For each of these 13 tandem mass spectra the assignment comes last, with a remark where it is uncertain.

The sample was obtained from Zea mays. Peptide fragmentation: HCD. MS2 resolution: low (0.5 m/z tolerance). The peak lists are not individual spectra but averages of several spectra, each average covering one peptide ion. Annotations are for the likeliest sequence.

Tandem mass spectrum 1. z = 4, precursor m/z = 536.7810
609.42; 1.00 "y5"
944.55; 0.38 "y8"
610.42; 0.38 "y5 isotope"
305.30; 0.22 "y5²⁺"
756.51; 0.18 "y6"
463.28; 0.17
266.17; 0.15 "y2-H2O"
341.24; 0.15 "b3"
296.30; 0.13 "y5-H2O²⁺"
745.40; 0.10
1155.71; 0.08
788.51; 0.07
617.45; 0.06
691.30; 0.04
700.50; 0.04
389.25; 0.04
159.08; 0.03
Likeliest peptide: NLIGDAYKDPITSFPDLHK (60%)

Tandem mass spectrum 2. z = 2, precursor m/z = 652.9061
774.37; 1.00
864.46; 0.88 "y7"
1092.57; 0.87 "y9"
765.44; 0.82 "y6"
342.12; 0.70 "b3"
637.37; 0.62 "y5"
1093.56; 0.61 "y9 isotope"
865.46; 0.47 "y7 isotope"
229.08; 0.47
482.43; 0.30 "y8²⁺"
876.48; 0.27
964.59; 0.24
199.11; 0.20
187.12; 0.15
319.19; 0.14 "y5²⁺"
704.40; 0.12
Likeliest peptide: LVEVVQHIIVR (99%)

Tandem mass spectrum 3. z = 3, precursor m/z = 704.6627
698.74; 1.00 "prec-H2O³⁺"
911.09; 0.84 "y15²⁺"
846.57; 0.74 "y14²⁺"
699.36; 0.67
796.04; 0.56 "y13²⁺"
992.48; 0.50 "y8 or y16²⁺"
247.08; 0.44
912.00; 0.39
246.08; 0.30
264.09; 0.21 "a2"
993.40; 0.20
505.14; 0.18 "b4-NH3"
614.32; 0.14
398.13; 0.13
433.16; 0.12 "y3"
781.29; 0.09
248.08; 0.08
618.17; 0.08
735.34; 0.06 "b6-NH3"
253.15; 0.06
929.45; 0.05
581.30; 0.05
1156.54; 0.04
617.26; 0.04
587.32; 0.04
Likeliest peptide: QYETMVVLRPDMSEEER (90%)

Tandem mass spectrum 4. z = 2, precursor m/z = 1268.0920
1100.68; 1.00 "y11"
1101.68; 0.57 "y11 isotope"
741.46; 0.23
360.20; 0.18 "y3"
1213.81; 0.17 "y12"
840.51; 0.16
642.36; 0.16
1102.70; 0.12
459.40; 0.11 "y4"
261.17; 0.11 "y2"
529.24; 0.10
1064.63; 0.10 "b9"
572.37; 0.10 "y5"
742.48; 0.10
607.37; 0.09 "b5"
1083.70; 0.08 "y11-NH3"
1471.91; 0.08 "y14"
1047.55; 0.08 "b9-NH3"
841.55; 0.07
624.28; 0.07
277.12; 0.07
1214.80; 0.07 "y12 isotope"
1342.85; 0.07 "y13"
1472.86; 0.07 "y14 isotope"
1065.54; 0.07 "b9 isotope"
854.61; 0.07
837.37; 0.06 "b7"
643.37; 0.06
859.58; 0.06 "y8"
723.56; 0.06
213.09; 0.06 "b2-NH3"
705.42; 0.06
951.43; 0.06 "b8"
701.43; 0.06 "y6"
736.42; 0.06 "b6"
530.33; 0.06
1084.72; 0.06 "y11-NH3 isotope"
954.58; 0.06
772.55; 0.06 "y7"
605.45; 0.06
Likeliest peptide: NDTEM(ox)ETNLEEIPGSSAELVVNK (99%)

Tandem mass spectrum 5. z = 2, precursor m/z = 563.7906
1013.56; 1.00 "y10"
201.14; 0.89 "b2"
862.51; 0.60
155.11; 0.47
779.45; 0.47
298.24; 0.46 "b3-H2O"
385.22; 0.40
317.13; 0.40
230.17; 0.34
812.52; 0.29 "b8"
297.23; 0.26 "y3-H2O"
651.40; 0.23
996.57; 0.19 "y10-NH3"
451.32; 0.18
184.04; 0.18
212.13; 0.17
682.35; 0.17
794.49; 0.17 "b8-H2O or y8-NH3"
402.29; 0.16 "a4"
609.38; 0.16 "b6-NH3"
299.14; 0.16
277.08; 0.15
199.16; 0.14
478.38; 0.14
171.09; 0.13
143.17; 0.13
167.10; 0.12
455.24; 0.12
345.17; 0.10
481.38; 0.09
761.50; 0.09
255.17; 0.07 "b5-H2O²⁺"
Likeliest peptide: LSDNPVADPAK (90%)

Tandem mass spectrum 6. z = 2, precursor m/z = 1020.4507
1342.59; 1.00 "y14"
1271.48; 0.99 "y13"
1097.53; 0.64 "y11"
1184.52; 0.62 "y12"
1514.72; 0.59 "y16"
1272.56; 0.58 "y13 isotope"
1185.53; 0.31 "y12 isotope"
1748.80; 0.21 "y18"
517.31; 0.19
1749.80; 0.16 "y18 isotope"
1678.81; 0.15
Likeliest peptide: QYAYTAASSGTDASSPGYSR (90%)

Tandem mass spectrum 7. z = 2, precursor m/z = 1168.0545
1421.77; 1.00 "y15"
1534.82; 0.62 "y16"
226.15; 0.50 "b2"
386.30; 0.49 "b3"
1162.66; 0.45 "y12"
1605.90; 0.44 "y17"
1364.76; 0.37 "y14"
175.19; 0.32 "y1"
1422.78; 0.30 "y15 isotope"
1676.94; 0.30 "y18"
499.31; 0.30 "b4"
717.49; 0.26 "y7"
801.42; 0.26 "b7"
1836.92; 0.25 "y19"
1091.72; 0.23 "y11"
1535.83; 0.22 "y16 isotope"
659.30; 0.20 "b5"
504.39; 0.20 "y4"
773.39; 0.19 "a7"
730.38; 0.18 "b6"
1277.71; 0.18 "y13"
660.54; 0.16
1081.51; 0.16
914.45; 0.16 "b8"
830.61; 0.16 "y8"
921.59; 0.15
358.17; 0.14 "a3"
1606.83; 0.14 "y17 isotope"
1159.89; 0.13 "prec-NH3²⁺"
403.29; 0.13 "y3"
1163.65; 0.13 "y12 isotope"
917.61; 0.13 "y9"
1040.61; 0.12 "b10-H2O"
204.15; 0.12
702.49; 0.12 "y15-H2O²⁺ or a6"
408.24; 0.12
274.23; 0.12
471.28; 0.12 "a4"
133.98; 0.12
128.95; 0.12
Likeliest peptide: PQC(cam)LC(cam)AALGSDASSSLGGVTIDR (99%)

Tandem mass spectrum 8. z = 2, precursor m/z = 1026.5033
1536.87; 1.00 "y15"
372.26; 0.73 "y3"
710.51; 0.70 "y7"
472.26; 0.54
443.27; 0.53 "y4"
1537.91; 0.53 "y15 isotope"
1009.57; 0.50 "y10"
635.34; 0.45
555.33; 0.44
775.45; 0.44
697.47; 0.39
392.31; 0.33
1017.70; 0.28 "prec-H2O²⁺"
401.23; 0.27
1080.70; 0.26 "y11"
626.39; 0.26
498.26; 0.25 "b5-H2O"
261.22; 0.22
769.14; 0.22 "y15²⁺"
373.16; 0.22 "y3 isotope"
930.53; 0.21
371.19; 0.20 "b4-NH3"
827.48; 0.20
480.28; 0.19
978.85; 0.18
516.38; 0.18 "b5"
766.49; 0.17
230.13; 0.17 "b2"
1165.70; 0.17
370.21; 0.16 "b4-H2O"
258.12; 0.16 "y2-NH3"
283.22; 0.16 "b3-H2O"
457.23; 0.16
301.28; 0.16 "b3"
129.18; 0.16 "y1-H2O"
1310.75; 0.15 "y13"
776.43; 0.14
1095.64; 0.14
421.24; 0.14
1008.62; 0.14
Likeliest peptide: QTASQPETEAGNQPAVAPQK (90%)

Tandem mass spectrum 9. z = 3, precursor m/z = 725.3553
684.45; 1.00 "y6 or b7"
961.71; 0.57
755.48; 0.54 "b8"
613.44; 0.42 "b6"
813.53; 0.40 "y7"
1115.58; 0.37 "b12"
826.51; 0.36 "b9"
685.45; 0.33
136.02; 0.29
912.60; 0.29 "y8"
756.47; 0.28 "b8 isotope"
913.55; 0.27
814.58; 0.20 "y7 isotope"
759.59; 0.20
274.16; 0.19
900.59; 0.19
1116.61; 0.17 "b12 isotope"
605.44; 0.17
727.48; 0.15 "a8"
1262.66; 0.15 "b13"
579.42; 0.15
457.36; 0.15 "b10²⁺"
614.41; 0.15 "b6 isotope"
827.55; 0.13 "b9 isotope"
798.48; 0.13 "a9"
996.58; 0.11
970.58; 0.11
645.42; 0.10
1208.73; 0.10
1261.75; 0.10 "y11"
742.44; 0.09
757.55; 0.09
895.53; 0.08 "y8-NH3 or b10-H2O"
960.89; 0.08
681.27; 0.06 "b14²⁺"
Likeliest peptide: RAQDAAAAASSDFVEGFSVFK (90%)

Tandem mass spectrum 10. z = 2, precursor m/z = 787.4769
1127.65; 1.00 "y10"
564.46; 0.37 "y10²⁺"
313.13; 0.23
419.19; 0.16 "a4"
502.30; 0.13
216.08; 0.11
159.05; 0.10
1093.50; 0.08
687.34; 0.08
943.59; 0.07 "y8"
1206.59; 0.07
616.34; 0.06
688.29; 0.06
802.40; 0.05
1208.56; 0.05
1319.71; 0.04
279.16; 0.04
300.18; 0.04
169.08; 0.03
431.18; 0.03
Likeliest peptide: LLGYPSKPIGLFIR (60%)

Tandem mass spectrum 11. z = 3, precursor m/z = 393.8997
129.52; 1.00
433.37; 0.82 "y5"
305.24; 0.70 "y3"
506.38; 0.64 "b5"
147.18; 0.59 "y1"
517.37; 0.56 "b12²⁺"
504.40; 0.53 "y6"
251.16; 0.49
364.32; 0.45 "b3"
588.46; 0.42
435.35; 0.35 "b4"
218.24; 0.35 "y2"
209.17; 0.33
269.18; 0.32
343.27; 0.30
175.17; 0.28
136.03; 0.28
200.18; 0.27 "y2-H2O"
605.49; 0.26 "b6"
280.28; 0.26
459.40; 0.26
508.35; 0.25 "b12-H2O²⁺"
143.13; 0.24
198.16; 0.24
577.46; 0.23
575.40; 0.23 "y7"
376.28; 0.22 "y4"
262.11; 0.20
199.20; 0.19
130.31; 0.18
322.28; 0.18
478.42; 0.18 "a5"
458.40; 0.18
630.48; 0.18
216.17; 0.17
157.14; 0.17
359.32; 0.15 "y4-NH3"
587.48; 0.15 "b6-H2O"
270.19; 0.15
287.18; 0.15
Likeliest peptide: LLHAAVAAGASAK (99%)

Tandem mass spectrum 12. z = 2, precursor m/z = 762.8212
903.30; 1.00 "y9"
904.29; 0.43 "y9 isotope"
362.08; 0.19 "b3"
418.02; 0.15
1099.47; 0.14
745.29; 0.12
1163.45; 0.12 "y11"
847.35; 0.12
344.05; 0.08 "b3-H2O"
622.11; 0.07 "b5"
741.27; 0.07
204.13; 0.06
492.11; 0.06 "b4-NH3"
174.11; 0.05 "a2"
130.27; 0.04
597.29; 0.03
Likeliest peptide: NSC(cam)M(ox)LGMGSGQPNR (60%)

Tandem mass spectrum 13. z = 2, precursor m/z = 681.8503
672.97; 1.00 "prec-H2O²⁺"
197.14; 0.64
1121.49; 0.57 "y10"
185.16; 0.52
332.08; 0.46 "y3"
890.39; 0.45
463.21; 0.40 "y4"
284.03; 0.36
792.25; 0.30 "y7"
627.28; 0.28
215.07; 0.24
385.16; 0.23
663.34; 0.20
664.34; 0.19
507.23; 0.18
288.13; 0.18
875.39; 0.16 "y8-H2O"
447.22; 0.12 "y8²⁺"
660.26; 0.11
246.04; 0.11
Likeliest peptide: QLVETTVEMANK (90%)